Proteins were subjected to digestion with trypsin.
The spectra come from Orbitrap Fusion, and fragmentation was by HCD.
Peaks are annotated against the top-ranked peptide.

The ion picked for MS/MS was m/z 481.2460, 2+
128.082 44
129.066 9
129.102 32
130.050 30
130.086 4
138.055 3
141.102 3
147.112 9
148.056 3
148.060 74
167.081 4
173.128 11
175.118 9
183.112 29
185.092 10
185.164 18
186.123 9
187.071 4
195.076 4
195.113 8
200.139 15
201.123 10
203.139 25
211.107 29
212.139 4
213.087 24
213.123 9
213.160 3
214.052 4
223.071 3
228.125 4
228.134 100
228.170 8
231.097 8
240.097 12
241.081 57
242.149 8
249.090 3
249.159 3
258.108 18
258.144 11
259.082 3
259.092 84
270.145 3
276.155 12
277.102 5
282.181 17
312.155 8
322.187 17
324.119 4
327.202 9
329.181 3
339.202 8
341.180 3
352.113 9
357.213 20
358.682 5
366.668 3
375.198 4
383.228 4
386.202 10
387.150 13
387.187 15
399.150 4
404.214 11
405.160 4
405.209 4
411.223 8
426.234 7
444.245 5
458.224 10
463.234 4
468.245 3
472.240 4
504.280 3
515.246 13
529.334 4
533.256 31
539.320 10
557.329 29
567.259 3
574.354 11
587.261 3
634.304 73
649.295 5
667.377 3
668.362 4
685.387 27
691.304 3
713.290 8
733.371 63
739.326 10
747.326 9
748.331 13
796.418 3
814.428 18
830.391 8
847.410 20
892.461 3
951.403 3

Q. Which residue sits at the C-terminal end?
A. E, glutamate.

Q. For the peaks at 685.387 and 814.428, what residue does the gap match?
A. Observed 129.041, residue mass 129.043, matched to glutamate (E).

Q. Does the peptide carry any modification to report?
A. The answer is no.

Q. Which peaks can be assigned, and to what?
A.
- 148.060: y1
- 277.102: y2
- 405.160: y3
- 228.170: b2
- 357.213: b3
- 444.245: b4
- 557.329: b5
- 685.387: b6
- 814.428: b7
- 130.050: y1-H2O
- 259.092: y2-H2O
- 387.150: y3-H2O
- 587.261: y5-H2O
- 339.202: b3-H2O
- 426.234: b4-H2O
- 539.320: b5-H2O
- 667.377: b6-H2O
- 668.362: b6-NH3
- 796.418: b7-H2O
- 529.334: a5
- 472.240: prec-H2O++
- 329.181: SLQ internal
- 458.224: ESLQ internal

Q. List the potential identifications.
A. KVESLQEE
Estimated probability: 99%